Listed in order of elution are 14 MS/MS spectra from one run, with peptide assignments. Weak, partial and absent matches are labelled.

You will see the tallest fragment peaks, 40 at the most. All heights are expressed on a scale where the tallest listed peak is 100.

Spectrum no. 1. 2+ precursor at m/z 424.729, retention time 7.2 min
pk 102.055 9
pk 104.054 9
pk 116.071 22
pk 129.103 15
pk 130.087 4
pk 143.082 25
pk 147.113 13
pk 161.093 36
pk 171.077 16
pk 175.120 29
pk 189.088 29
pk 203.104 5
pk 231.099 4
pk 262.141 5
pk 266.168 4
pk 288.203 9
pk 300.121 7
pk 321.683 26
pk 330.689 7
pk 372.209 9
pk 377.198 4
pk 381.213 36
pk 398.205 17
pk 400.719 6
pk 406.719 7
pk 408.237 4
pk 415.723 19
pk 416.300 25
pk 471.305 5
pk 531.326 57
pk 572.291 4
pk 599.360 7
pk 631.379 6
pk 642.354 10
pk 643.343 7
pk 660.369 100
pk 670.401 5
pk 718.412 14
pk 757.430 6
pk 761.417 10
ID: STEDKIR
Reliability: near certain
Other contenders: -
Fragment matches:
pk 102.055 9 <imm(E)>
pk 104.054 9 <unknown>
pk 116.071 22 <unknown>
pk 129.103 15 <unknown>
pk 130.087 4 <unknown>
pk 143.082 25 <unknown>
pk 147.113 13 <unknown>
pk 161.093 36 <a2>
pk 171.077 16 <b2-18>
pk 175.120 29 <y1>
pk 189.088 29 <b2>
pk 203.104 5 <internal-TE-28>
pk 231.099 4 <internal-TE>
pk 262.141 5 <unknown>
pk 266.168 4 <y4^2>
pk 288.203 9 <y2>
pk 300.121 7 <b3-18>
pk 321.683 26 <y5-18^2>
pk 330.689 7 <y5^2>
pk 372.209 9 <y6-18^2>
pk 377.198 4 <unknown>
pk 381.213 36 <y6^2>
pk 398.205 17 <unknown>
pk 400.719 6 <unknown>
pk 406.719 7 <unknown>
pk 408.237 4 <unknown>
pk 415.723 19 <precursor-18^2>
pk 416.300 25 <y3>
pk 471.305 5 <unknown>
pk 531.326 57 <y4>
pk 572.291 4 <unknown>
pk 599.360 7 <unknown>
pk 631.379 6 <unknown>
pk 642.354 10 <y5-18>
pk 643.343 7 <y5-17>
pk 660.369 100 <y5>
pk 670.401 5 <unknown>
pk 718.412 14 <unknown>
pk 757.430 6 <unknown>
pk 761.417 10 <y6>

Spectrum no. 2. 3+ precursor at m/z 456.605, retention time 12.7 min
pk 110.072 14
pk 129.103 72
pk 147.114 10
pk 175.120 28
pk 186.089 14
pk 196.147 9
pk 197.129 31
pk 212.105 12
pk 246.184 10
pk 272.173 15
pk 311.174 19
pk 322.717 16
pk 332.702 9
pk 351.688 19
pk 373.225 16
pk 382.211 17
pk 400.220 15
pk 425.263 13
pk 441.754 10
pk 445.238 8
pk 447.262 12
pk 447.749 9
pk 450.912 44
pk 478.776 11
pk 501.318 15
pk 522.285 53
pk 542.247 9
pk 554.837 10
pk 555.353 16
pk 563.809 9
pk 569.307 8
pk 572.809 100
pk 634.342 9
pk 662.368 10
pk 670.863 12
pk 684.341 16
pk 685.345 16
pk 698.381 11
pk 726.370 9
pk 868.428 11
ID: MKILAINGSHRK
Reliability: very likely
Other contenders: -
Fragment matches:
pk 110.072 14 <imm(H)>
pk 129.103 72 <y1-18>
pk 147.114 10 <y1>
pk 175.120 28 <unknown>
pk 186.089 14 <unknown>
pk 196.147 9 <unknown>
pk 197.129 31 <unknown>
pk 212.105 12 <unknown>
pk 246.184 10 <unknown>
pk 272.173 15 <unknown>
pk 311.174 19 <unknown>
pk 322.717 16 <unknown>
pk 332.702 9 <unknown>
pk 351.688 19 <unknown>
pk 373.225 16 <b3>
pk 382.211 17 <unknown>
pk 400.220 15 <unknown>
pk 425.263 13 <unknown>
pk 441.754 10 <y8^2>
pk 445.238 8 <unknown>
pk 447.262 12 <unknown>
pk 447.749 9 <unknown>
pk 450.912 44 <unknown>
pk 478.776 11 <unknown>
pk 501.318 15 <unknown>
pk 522.285 53 <unknown>
pk 542.247 9 <unknown>
pk 554.837 10 <y10^2>
pk 555.353 16 <unknown>
pk 563.809 9 <unknown>
pk 569.307 8 <unknown>
pk 572.809 100 <unknown>
pk 634.342 9 <unknown>
pk 662.368 10 <unknown>
pk 670.863 12 <unknown>
pk 684.341 16 <unknown>
pk 685.345 16 <unknown>
pk 698.381 11 <y6>
pk 726.370 9 <unknown>
pk 868.428 11 <unknown>

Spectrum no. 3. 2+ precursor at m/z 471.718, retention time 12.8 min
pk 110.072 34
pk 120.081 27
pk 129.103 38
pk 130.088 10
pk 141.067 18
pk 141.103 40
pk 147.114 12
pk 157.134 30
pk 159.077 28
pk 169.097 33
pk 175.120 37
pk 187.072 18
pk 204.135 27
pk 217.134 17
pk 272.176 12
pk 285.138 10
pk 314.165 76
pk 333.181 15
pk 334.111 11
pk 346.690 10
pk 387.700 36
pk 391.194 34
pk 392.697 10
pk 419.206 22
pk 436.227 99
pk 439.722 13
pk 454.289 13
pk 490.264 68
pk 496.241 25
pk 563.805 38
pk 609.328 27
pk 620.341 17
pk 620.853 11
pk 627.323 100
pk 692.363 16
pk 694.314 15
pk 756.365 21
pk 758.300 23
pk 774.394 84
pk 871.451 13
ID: GEM[+15.9949]LYEGK
Reliability: near certain
Other contenders: -
Fragment matches:
pk 110.072 34 <unknown>
pk 120.081 27 <unknown>
pk 129.103 38 <y1-18>
pk 130.088 10 <y1-17>
pk 141.067 18 <unknown>
pk 141.103 40 <unknown>
pk 147.114 12 <y1>
pk 157.134 30 <unknown>
pk 159.077 28 <a2>
pk 169.097 33 <unknown>
pk 175.120 37 <unknown>
pk 187.072 18 <b2>
pk 204.135 27 <y2>
pk 217.134 17 <unknown>
pk 272.176 12 <unknown>
pk 285.138 10 <unknown>
pk 314.165 76 <unknown>
pk 333.181 15 <y3>
pk 334.111 11 <b3>
pk 346.690 10 <unknown>
pk 387.700 36 <unknown>
pk 391.194 34 <unknown>
pk 392.697 10 <unknown>
pk 419.206 22 <unknown>
pk 436.227 99 <unknown>
pk 439.722 13 <precursor-64^2>
pk 454.289 13 <unknown>
pk 490.264 68 <unknown>
pk 496.241 25 <y4>
pk 563.805 38 <unknown>
pk 609.328 27 <y5>
pk 620.341 17 <unknown>
pk 620.853 11 <unknown>
pk 627.323 100 <unknown>
pk 692.363 16 <y6-64>
pk 694.314 15 <unknown>
pk 756.365 21 <y6>
pk 758.300 23 <unknown>
pk 774.394 84 <unknown>
pk 871.451 13 <unknown>

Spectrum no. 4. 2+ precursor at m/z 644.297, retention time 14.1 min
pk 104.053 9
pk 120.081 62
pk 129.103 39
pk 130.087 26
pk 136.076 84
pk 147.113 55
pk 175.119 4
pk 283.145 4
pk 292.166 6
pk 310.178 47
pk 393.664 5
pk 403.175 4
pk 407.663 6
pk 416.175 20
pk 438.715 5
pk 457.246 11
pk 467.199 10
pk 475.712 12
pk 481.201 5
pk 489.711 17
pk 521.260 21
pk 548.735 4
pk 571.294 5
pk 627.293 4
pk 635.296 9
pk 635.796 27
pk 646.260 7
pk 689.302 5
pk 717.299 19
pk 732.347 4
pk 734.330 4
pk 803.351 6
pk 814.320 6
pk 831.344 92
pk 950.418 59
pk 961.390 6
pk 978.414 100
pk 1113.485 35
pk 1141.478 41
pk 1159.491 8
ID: MDRENANFYK
Reliability: near certain
Other contenders: -
Fragment matches:
pk 104.053 9 <imm(M)>
pk 120.081 62 <imm(F)>
pk 129.103 39 <y1-18>
pk 130.087 26 <y1-17>
pk 136.076 84 <imm(Y)>
pk 147.113 55 <y1>
pk 175.119 4 <unknown>
pk 283.145 4 <unknown>
pk 292.166 6 <y2-18>
pk 310.178 47 <y2>
pk 393.664 5 <unknown>
pk 403.175 4 <b3>
pk 407.663 6 <b7-17^2>
pk 416.175 20 <b7^2>
pk 438.715 5 <unknown>
pk 457.246 11 <y3>
pk 467.199 10 <unknown>
pk 475.712 12 <unknown>
pk 481.201 5 <b8-17^2>
pk 489.711 17 <b8^2>
pk 521.260 21 <y8^2>
pk 548.735 4 <unknown>
pk 571.294 5 <y4>
pk 627.293 4 <unknown>
pk 635.296 9 <precursor-18^2>
pk 635.796 27 <unknown>
pk 646.260 7 <b5>
pk 689.302 5 <a6>
pk 717.299 19 <b6>
pk 732.347 4 <unknown>
pk 734.330 4 <unknown>
pk 803.351 6 <a7>
pk 814.320 6 <b7-17>
pk 831.344 92 <b7>
pk 950.418 59 <a8>
pk 961.390 6 <b8-17>
pk 978.414 100 <b8>
pk 1113.485 35 <a9>
pk 1141.478 41 <b9>
pk 1159.491 8 <unknown>

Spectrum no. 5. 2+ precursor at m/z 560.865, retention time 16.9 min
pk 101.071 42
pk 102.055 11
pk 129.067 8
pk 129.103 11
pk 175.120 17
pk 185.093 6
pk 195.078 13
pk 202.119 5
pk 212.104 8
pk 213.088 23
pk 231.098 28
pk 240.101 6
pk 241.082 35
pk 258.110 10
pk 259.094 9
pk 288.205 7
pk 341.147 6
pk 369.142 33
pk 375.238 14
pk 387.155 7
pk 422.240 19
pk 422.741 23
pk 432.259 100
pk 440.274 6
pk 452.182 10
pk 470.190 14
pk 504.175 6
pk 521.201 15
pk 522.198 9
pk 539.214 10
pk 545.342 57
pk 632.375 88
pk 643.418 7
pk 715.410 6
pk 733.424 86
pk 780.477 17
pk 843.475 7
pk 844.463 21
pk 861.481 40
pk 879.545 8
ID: KLVHELIIR
Reliability: very likely
Other contenders: -
Fragment matches:
pk 101.071 42 <unknown>
pk 102.055 11 <imm(E)>
pk 129.067 8 <unknown>
pk 129.103 11 <unknown>
pk 175.120 17 <y1>
pk 185.093 6 <unknown>
pk 195.078 13 <unknown>
pk 202.119 5 <unknown>
pk 212.104 8 <unknown>
pk 213.088 23 <unknown>
pk 231.098 28 <unknown>
pk 240.101 6 <unknown>
pk 241.082 35 <unknown>
pk 258.110 10 <unknown>
pk 259.094 9 <unknown>
pk 288.205 7 <y2>
pk 341.147 6 <unknown>
pk 369.142 33 <unknown>
pk 375.238 14 <unknown>
pk 387.155 7 <unknown>
pk 422.240 19 <unknown>
pk 422.741 23 <unknown>
pk 432.259 100 <unknown>
pk 440.274 6 <y7^2>
pk 452.182 10 <unknown>
pk 470.190 14 <unknown>
pk 504.175 6 <unknown>
pk 521.201 15 <unknown>
pk 522.198 9 <unknown>
pk 539.214 10 <unknown>
pk 545.342 57 <unknown>
pk 632.375 88 <unknown>
pk 643.418 7 <y5>
pk 715.410 6 <unknown>
pk 733.424 86 <unknown>
pk 780.477 17 <y6>
pk 843.475 7 <unknown>
pk 844.463 21 <unknown>
pk 861.481 40 <unknown>
pk 879.545 8 <y7>
Another precursor seems to contribute: EEQTSLGSIR, 2+, precursor 560.29. Ions: 259.094 b2 | 375.238 y3 | 387.155 b3 | 432.259 y4 | 545.342 y5 | 632.375 y6 | 733.424 y7 | 861.481 y8

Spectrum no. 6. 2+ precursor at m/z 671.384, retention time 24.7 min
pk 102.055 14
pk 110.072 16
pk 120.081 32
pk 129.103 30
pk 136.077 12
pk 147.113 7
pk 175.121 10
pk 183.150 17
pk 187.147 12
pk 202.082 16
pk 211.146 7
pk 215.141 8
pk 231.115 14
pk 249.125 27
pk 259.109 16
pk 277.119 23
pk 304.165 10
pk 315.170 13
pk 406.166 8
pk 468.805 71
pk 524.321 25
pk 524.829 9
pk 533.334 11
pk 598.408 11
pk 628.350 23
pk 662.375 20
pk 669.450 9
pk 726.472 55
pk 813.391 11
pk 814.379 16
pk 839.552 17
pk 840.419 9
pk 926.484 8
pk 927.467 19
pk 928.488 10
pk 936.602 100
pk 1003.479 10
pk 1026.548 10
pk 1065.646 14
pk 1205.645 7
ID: EFEPLGAVRPVK
Reliability: near certain
Other contenders: -
Fragment matches:
pk 102.055 14 <a1>
pk 110.072 16 <unknown>
pk 120.081 32 <imm(F)>
pk 129.103 30 <y1-18>
pk 136.077 12 <unknown>
pk 147.113 7 <y1>
pk 175.121 10 <unknown>
pk 183.150 17 <internal-PL-28>
pk 187.147 12 <unknown>
pk 202.082 16 <unknown>
pk 211.146 7 <internal-PL>
pk 215.141 8 <unknown>
pk 231.115 14 <unknown>
pk 249.125 27 <a2>
pk 259.109 16 <b2-18>
pk 277.119 23 <b2>
pk 304.165 10 <unknown>
pk 315.170 13 <unknown>
pk 406.166 8 <b3>
pk 468.805 71 <y9^2>
pk 524.321 25 <y10-18^2>
pk 524.829 9 <unknown>
pk 533.334 11 <y10^2>
pk 598.408 11 <y5>
pk 628.350 23 <unknown>
pk 662.375 20 <precursor-18^2>
pk 669.450 9 <y6>
pk 726.472 55 <y7>
pk 813.391 11 <unknown>
pk 814.379 16 <unknown>
pk 839.552 17 <y8>
pk 840.419 9 <unknown>
pk 926.484 8 <unknown>
pk 927.467 19 <unknown>
pk 928.488 10 <unknown>
pk 936.602 100 <y9>
pk 1003.479 10 <unknown>
pk 1026.548 10 <unknown>
pk 1065.646 14 <y10>
pk 1205.645 7 <unknown>

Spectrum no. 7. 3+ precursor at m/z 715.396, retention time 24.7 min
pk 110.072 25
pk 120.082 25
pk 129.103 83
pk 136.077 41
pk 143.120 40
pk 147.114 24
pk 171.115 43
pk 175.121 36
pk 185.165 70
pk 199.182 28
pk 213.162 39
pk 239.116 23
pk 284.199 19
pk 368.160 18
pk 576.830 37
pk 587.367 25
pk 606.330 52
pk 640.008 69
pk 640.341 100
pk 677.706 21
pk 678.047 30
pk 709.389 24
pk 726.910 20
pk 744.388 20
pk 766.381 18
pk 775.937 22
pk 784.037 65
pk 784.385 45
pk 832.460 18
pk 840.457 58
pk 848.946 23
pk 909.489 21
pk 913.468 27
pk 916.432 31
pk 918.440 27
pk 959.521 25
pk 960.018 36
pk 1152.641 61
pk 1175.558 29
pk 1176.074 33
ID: LITHEVDALPVVRPVEGGDK
Reliability: very likely
Other contenders: -
Fragment matches:
pk 110.072 25 <imm(H)>
pk 120.082 25 <unknown>
pk 129.103 83 <y1-18>
pk 136.077 41 <unknown>
pk 143.120 40 <unknown>
pk 147.114 24 <y1>
pk 171.115 43 <unknown>
pk 175.121 36 <unknown>
pk 185.165 70 <unknown>
pk 199.182 28 <a2>
pk 213.162 39 <unknown>
pk 239.116 23 <unknown>
pk 284.199 19 <unknown>
pk 368.160 18 <internal-THE>
pk 576.830 37 <y11^2>
pk 587.367 25 <unknown>
pk 606.330 52 <y17^3>
pk 640.008 69 <y18^3>
pk 640.341 100 <y18^3 M+1>
pk 677.706 21 <y19^3>
pk 678.047 30 <y19^3 M+1>
pk 709.389 24 <precursor-18^3>
pk 726.910 20 <unknown>
pk 744.388 20 <unknown>
pk 766.381 18 <unknown>
pk 775.937 22 <y15^2>
pk 784.037 65 <unknown>
pk 784.385 45 <unknown>
pk 832.460 18 <unknown>
pk 840.457 58 <y16^2>
pk 848.946 23 <unknown>
pk 909.489 21 <unknown>
pk 913.468 27 <unknown>
pk 916.432 31 <unknown>
pk 918.440 27 <unknown>
pk 959.521 25 <y18^2>
pk 960.018 36 <y18^2 M+1>
pk 1152.641 61 <y11>
pk 1175.558 29 <unknown>
pk 1176.074 33 <unknown>

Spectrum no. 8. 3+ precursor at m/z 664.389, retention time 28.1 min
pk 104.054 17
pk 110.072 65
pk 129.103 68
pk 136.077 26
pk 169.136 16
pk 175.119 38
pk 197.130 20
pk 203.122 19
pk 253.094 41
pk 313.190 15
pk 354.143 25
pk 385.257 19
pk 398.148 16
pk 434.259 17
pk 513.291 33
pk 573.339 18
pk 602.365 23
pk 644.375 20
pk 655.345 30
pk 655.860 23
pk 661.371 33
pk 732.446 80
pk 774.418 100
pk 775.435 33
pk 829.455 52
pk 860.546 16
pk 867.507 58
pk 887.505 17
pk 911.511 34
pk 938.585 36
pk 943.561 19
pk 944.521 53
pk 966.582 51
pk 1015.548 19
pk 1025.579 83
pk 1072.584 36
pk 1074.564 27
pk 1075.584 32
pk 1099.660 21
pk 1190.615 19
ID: IRELVQAGVPVNAAVEAVR
Reliability: very likely
Other contenders: -
Fragment matches:
pk 104.054 17 <unknown>
pk 110.072 65 <unknown>
pk 129.103 68 <unknown>
pk 136.077 26 <unknown>
pk 169.136 16 <unknown>
pk 175.119 38 <y1>
pk 197.130 20 <unknown>
pk 203.122 19 <unknown>
pk 253.094 41 <unknown>
pk 313.190 15 <unknown>
pk 354.143 25 <unknown>
pk 385.257 19 <unknown>
pk 398.148 16 <unknown>
pk 434.259 17 <b8^2>
pk 513.291 33 <y10^2>
pk 573.339 18 <y5>
pk 602.365 23 <unknown>
pk 644.375 20 <y6>
pk 655.345 30 <unknown>
pk 655.860 23 <unknown>
pk 661.371 33 <unknown>
pk 732.446 80 <unknown>
pk 774.418 100 <unknown>
pk 775.435 33 <unknown>
pk 829.455 52 <y8>
pk 860.546 16 <unknown>
pk 867.507 58 <b8>
pk 887.505 17 <unknown>
pk 911.511 34 <unknown>
pk 938.585 36 <a9>
pk 943.561 19 <unknown>
pk 944.521 53 <unknown>
pk 966.582 51 <b9>
pk 1015.548 19 <unknown>
pk 1025.579 83 <y10>
pk 1072.584 36 <unknown>
pk 1074.564 27 <unknown>
pk 1075.584 32 <unknown>
pk 1099.660 21 <unknown>
pk 1190.615 19 <unknown>

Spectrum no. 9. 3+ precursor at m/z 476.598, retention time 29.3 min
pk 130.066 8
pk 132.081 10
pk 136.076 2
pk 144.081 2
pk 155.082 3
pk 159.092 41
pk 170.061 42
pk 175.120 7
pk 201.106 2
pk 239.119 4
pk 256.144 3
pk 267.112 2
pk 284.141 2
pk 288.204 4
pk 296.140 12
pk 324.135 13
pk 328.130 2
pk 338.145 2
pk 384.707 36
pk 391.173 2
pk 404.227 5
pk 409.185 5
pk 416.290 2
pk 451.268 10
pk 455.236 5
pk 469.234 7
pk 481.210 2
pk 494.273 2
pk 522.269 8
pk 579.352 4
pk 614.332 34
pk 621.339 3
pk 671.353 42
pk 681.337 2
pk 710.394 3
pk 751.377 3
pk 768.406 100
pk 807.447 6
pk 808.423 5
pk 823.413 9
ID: EHAALVPMYLGVK
Reliability: very likely
Other contenders: -
Fragment matches:
pk 130.066 8 <unknown>
pk 132.081 10 <unknown>
pk 136.076 2 <imm(Y)>
pk 144.081 2 <unknown>
pk 155.082 3 <unknown>
pk 159.092 41 <unknown>
pk 170.061 42 <unknown>
pk 175.120 7 <unknown>
pk 201.106 2 <unknown>
pk 239.119 4 <unknown>
pk 256.144 3 <unknown>
pk 267.112 2 <b2>
pk 284.141 2 <unknown>
pk 288.204 4 <unknown>
pk 296.140 12 <unknown>
pk 324.135 13 <unknown>
pk 328.130 2 <unknown>
pk 338.145 2 <b3>
pk 384.707 36 <unknown>
pk 391.173 2 <b4-18>
pk 404.227 5 <y7^2>
pk 409.185 5 <b4>
pk 416.290 2 <y4>
pk 451.268 10 <unknown>
pk 455.236 5 <unknown>
pk 469.234 7 <unknown>
pk 481.210 2 <unknown>
pk 494.273 2 <a5>
pk 522.269 8 <b5>
pk 579.352 4 <y5>
pk 614.332 34 <unknown>
pk 621.339 3 <b6>
pk 671.353 42 <unknown>
pk 681.337 2 <unknown>
pk 710.394 3 <y6>
pk 751.377 3 <unknown>
pk 768.406 100 <unknown>
pk 807.447 6 <y7>
pk 808.423 5 <unknown>
pk 823.413 9 <unknown>

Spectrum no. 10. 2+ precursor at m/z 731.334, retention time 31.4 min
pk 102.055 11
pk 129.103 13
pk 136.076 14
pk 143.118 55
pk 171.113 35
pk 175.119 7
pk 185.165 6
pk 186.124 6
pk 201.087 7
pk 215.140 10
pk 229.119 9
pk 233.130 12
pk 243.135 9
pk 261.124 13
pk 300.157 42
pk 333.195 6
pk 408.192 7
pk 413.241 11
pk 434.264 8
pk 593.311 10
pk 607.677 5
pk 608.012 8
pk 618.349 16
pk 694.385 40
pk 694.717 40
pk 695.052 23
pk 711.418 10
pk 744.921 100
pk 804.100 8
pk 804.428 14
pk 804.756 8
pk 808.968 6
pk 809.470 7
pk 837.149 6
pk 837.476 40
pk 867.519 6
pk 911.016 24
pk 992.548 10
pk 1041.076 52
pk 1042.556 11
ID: YYDNLLSEEMGK
Reliability: toss-up
Other contenders: -
Fragment matches:
pk 102.055 11 <imm(E)>
pk 129.103 13 <y1-18>
pk 136.076 14 <imm(Y)>
pk 143.118 55 <unknown>
pk 171.113 35 <unknown>
pk 175.119 7 <unknown>
pk 185.165 6 <unknown>
pk 186.124 6 <y2-18>
pk 201.087 7 <unknown>
pk 215.140 10 <unknown>
pk 229.119 9 <unknown>
pk 233.130 12 <unknown>
pk 243.135 9 <unknown>
pk 261.124 13 <unknown>
pk 300.157 42 <unknown>
pk 333.195 6 <unknown>
pk 408.192 7 <unknown>
pk 413.241 11 <unknown>
pk 434.264 8 <unknown>
pk 593.311 10 <unknown>
pk 607.677 5 <unknown>
pk 608.012 8 <unknown>
pk 618.349 16 <unknown>
pk 694.385 40 <unknown>
pk 694.717 40 <unknown>
pk 695.052 23 <unknown>
pk 711.418 10 <unknown>
pk 744.921 100 <unknown>
pk 804.100 8 <unknown>
pk 804.428 14 <unknown>
pk 804.756 8 <unknown>
pk 808.968 6 <unknown>
pk 809.470 7 <unknown>
pk 837.149 6 <unknown>
pk 837.476 40 <unknown>
pk 867.519 6 <unknown>
pk 911.016 24 <unknown>
pk 992.548 10 <unknown>
pk 1041.076 52 <unknown>
pk 1042.556 11 <unknown>
Another precursor seems to contribute: GIELVEAEPYFGKPGVPGVDRPPTQLR, 4+, precursor 731.15. Ions: 171.113 b2 | 175.119 y1 | 300.157 b3 | 413.241 b4 | 711.418 y6 | 867.519 y7

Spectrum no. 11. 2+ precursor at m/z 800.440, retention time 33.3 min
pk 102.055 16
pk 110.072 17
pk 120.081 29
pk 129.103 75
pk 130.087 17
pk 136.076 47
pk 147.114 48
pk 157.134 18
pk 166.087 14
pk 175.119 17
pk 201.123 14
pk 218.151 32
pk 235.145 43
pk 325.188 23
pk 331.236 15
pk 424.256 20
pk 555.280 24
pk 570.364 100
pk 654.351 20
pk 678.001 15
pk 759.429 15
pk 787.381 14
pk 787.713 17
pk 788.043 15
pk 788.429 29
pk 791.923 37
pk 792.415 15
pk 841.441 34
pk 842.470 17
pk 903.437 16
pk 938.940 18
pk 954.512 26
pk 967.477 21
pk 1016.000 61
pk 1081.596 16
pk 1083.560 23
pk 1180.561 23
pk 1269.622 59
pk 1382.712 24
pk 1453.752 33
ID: RQEWAGILEGELAK
Reliability: very likely
Other contenders: -
Fragment matches:
pk 102.055 16 <imm(E)>
pk 110.072 17 <unknown>
pk 120.081 29 <unknown>
pk 129.103 75 <y1-18>
pk 130.087 17 <y1-17>
pk 136.076 47 <unknown>
pk 147.114 48 <y1>
pk 157.134 18 <unknown>
pk 166.087 14 <unknown>
pk 175.119 17 <unknown>
pk 201.123 14 <y2-17>
pk 218.151 32 <y2>
pk 235.145 43 <unknown>
pk 325.188 23 <unknown>
pk 331.236 15 <y3>
pk 424.256 20 <unknown>
pk 555.280 24 <unknown>
pk 570.364 100 <unknown>
pk 654.351 20 <unknown>
pk 678.001 15 <unknown>
pk 759.429 15 <y7>
pk 787.381 14 <unknown>
pk 787.713 17 <unknown>
pk 788.043 15 <unknown>
pk 788.429 29 <unknown>
pk 791.923 37 <precursor-17^2>
pk 792.415 15 <unknown>
pk 841.441 34 <b7>
pk 842.470 17 <unknown>
pk 903.437 16 <unknown>
pk 938.940 18 <unknown>
pk 954.512 26 <b8>
pk 967.477 21 <unknown>
pk 1016.000 61 <unknown>
pk 1081.596 16 <unknown>
pk 1083.560 23 <b9>
pk 1180.561 23 <unknown>
pk 1269.622 59 <b11>
pk 1382.712 24 <b12>
pk 1453.752 33 <b13>

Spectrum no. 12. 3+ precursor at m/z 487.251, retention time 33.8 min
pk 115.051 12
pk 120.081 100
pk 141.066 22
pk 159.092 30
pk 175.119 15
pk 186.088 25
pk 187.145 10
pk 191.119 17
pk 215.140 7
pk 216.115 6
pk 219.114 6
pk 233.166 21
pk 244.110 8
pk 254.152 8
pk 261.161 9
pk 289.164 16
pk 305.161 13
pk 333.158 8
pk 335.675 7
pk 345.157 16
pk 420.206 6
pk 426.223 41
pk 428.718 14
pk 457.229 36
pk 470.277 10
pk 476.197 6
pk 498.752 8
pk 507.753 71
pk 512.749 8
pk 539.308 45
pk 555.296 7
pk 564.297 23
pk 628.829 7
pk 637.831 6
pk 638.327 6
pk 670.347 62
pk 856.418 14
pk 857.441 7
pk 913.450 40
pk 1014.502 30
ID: GGAFLTGWMLHNR
Reliability: near certain
Other contenders: -
Fragment matches:
pk 115.051 12 <b2>
pk 120.081 100 <imm(F)>
pk 141.066 22 <unknown>
pk 159.092 30 <imm(W)>
pk 175.119 15 <y1>
pk 186.088 25 <b3>
pk 187.145 10 <internal-LT-28>
pk 191.119 17 <internal-AF-28>
pk 215.140 7 <internal-LT>
pk 216.115 6 <internal-GW-28>
pk 219.114 6 <internal-AF>
pk 233.166 21 <internal-FL-28>
pk 244.110 8 <internal-GW>
pk 254.152 8 <unknown>
pk 261.161 9 <internal-FL>
pk 289.164 16 <y2>
pk 305.161 13 <a4>
pk 333.158 8 <b4>
pk 335.675 7 <y5^2>
pk 345.157 16 <internal-TGW>
pk 420.206 6 <y6-17^2>
pk 426.223 41 <y3>
pk 428.718 14 <y6^2>
pk 457.229 36 <y7^2>
pk 470.277 10 <unknown>
pk 476.197 6 <internal-TGWM>
pk 498.752 8 <y8-18^2>
pk 507.753 71 <y8^2>
pk 512.749 8 <unknown>
pk 539.308 45 <y4>
pk 555.296 7 <y9-18^2>
pk 564.297 23 <y9^2>
pk 628.829 7 <y10-18^2>
pk 637.831 6 <y10^2>
pk 638.327 6 <y10^2 M+1>
pk 670.347 62 <y5>
pk 856.418 14 <unknown>
pk 857.441 7 <unknown>
pk 913.450 40 <y7>
pk 1014.502 30 <y8>

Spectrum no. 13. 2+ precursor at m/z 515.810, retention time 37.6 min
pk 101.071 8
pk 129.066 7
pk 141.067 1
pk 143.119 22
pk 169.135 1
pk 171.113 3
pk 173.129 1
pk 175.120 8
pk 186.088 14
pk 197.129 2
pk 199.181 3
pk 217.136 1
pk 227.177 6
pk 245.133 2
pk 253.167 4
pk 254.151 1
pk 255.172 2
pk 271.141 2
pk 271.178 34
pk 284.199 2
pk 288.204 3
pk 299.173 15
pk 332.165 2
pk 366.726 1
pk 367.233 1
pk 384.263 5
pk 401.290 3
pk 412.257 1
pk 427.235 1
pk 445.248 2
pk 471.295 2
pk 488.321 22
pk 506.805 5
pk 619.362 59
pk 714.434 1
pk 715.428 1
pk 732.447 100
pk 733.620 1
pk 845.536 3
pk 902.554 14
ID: GAGIIMSLIR
Reliability: near certain
Other contenders: -
Fragment matches:
pk 101.071 8 <a2>
pk 129.066 7 <b2>
pk 141.067 1 <unknown>
pk 143.119 22 <internal-GI-28>
pk 169.135 1 <unknown>
pk 171.113 3 <internal-GI>
pk 173.129 1 <unknown>
pk 175.120 8 <y1>
pk 186.088 14 <b3>
pk 197.129 2 <unknown>
pk 199.181 3 <internal-II-28>
pk 217.136 1 <internal-IM-28>
pk 227.177 6 <internal-II>
pk 245.133 2 <internal-IM>
pk 253.167 4 <unknown>
pk 254.151 1 <unknown>
pk 255.172 2 <unknown>
pk 271.141 2 <unknown>
pk 271.178 34 <y2-17>
pk 284.199 2 <internal-GII>
pk 288.204 3 <y2>
pk 299.173 15 <b4>
pk 332.165 2 <internal-IMS>
pk 366.726 1 <y6^2>
pk 367.233 1 <unknown>
pk 384.263 5 <y3-17>
pk 401.290 3 <y3>
pk 412.257 1 <b5>
pk 427.235 1 <unknown>
pk 445.248 2 <internal-IIMS>
pk 471.295 2 <y4-17>
pk 488.321 22 <y4>
pk 506.805 5 <precursor-18^2>
pk 619.362 59 <y5>
pk 714.434 1 <y6-18>
pk 715.428 1 <unknown>
pk 732.447 100 <y6>
pk 733.620 1 <unknown>
pk 845.536 3 <y7>
pk 902.554 14 <y8>

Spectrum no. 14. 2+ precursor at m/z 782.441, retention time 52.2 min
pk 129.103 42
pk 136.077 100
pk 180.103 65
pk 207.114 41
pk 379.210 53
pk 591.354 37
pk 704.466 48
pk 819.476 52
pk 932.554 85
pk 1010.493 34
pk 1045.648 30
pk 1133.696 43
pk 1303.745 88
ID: LM[+15.9949]GNSLLDIIVFGR
Reliability: very likely
Other contenders: -
Fragment matches:
pk 129.103 42 <unknown>
pk 136.077 100 <unknown>
pk 180.103 65 <unknown>
pk 207.114 41 <unknown>
pk 379.210 53 <y3>
pk 591.354 37 <y5>
pk 704.466 48 <unknown>
pk 819.476 52 <y7>
pk 932.554 85 <y8>
pk 1010.493 34 <unknown>
pk 1045.648 30 <y9>
pk 1133.696 43 <unknown>
pk 1303.745 88 <y12>

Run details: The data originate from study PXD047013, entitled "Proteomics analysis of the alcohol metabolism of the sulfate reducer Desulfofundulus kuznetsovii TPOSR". Sample source (organism): Desulfofundulus sp. TPOSR. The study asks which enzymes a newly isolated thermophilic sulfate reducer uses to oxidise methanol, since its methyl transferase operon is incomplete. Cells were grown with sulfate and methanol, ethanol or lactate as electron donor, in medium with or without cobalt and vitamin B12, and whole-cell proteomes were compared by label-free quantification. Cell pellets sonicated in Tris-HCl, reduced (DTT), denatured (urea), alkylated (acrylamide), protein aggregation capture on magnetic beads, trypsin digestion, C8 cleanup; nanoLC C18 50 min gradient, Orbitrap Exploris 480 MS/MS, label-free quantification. The sample: strain: TPOSR (DSM 110707); genome: GCF_011393055.1; material: cells; treatment: lactate (20 mM) as electron donor; time: mid-exponential phase. Proteolysis: trypsin. The spectra come from Orbitrap Exploris 480, and fragmentation was by HCD.